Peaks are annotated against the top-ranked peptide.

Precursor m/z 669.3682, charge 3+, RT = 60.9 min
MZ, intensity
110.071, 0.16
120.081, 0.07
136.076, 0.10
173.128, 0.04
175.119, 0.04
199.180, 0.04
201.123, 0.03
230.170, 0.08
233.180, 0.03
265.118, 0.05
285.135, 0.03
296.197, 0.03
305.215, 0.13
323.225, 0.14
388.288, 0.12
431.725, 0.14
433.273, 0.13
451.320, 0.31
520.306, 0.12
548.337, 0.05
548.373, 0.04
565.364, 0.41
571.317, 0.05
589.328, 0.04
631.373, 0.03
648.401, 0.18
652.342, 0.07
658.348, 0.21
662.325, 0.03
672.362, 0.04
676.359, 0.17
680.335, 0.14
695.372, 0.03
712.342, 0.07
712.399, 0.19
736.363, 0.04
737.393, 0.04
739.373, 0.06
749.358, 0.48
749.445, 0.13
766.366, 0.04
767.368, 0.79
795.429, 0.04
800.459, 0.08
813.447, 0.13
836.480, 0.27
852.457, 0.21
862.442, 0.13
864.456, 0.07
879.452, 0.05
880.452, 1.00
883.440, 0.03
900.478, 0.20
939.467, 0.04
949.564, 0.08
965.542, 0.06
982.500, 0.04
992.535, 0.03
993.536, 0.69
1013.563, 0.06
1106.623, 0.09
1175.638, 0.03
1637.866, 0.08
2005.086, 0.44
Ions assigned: 173.128 [internal-SI-28], 201.123 [internal-SI], 305.215 [whole tag], 433.273 [b1], 451.320 [y1], 520.306 [b2], 548.337 [y2-17], 565.364 [y2], 648.401 [y3-64], 652.342 [a3], 662.325 [b3-18], 680.335 [b3], 695.372 [y3-17], 712.399 [y3], 739.373 [a4], 749.358 [b4-18], 749.445 [y4-64], 767.368 [b4], 795.429 [y4-18], 813.447 [y4], 836.480 [y5-64], 852.457 [a5], 862.442 [b5-18], 880.452 [b5], 900.478 [y5], 949.564 [y6-64], 965.542 [a6], 993.536 [b6], 1013.563 [y6], 1106.623 [b7], 1175.638 [b8-18]
Proposed peptide: (+304.21)-QSC(+57.02)SILISTM(+15.99)NK(+304.21) (confident, 99%)
Mods: a TMTpro tag on the N-terminus, carbamidomethylation on C3, oxidation on M10 and a TMTpro tag on K12
Chemical formula: C72[13C]14H150N18[15N]4O27S2
Calculated monoisotopic mass: 2005.0833 Da
Precursor mass error: -0.3 ppm
Intensity explained: 70%
Backbone bonds with an ion: 11 of 11
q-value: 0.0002
Precursor neutral mass: 2005.083 Da
Stretches of unproven order: none

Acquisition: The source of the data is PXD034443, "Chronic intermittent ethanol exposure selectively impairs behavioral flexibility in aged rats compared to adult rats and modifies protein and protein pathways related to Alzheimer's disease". The sample analysed here came from Rattus norvegicus. Experimental condition: material: hippocampus; time: young adult (8 weeks old at start); tmt mix: ethanol gavage and water gavage rats; fraction: 10. The peptides come from proteins digested with trypsin. Data acquired on Q Exactive HF.